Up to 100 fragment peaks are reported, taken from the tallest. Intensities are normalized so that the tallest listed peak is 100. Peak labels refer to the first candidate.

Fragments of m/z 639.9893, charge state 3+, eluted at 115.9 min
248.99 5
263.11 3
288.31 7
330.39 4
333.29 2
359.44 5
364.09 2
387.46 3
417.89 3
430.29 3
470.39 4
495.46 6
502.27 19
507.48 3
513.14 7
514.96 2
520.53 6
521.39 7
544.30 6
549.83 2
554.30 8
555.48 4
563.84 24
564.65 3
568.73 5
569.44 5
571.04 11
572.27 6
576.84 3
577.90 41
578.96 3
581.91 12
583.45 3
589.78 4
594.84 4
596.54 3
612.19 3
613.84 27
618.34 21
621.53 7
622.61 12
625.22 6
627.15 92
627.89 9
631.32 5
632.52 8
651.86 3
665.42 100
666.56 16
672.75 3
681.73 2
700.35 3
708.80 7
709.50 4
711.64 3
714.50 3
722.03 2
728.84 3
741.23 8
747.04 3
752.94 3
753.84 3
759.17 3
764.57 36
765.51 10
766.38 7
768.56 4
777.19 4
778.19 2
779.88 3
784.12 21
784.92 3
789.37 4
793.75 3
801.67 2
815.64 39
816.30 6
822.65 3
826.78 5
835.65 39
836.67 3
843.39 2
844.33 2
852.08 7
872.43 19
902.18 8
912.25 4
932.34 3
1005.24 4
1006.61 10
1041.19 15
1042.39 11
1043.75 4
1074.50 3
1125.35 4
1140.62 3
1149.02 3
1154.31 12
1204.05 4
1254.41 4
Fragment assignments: 288.31 = y2+, 502.27 = y4+, 665.42 = y5+, 764.57 = y6+, 1006.61 = y8+, 632.52 = y10++, 835.65 = y13++, 248.99 = b2+, 364.09 = b3+, 784.12 = b6+, 912.25 = b7+, 1041.19 = b8+, 1154.31 = b9+, 577.90 = b9++, 627.15 = b10++, 815.64 = b13++, 872.43 = b14++, 618.34 = b10-H2O++, 666.56 = y5+ 13C, 765.51 = y6+ 13C, 1042.39 = b8+ 13C
Rank 1: TFDQYEKEIVYDVIR, probability 99%
Mods: none; Chemical formula: C88H132N20O28; Theoretical neutral mass: 1916.9520 Da; Bond coverage: 11 of 14; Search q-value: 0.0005; Protein match: MoxR family ATPase (CPZ25_010620, A0A4P9C8E0); Protein positions: 277-291; Organism: Eubacterium maltosivorans; Order not shown by the fragments: T1-F2, Q4-Y5, D12-V13

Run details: The specimen is from Eubacterium maltosivorans. Recorded for this sample: material: cells; time: late exponential phase. Protease: trypsin. Instrument used: LTQ Orbitrap. Fragmentation used: CID. Fragment m/z values are accurate only to about 0.5.